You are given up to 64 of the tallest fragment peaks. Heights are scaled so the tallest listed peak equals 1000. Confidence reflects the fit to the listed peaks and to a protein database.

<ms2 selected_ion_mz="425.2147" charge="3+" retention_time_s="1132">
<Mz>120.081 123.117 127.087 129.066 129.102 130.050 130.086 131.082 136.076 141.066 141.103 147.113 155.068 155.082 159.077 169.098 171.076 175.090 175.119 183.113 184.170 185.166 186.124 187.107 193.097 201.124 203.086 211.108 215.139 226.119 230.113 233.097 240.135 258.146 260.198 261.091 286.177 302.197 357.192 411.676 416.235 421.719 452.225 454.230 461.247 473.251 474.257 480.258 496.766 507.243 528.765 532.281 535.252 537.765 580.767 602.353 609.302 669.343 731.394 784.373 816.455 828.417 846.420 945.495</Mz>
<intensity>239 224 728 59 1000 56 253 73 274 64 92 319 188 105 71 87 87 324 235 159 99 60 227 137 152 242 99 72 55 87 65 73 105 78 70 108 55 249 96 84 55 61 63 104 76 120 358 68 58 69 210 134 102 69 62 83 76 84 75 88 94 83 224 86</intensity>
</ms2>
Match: IFTQDHASAQR
Certainty: 0.90
Formula: C54H84N18O18
Monoisotopic mass: 1272.6211 Da
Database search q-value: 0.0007
Order taken from the database: I1-F2, T3-Q4, S8-Q10
Peak labels:
175.12 → y1
461.25 → y4
532.28 → y5
669.34 → y6
784.37 → y7
507.24 → y9^2
357.19 → y3-NH3
120.08 → immonium F

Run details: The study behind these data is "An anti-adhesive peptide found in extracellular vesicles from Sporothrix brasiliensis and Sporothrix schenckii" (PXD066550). Biological source: Sporothrix sp. EVs lyophilized, bead-lysed in 8 M urea, reduced (DTT), alkylated (iodoacetamide), trypsin-digested, stage-tip desalted; nanoLC C18 90-min gradient on Orbitrap Exploris 480, DDA with HCD. Enzyme: trypsin. Precursors were fragmented using HCD; instrument: Orbitrap Exploris 480.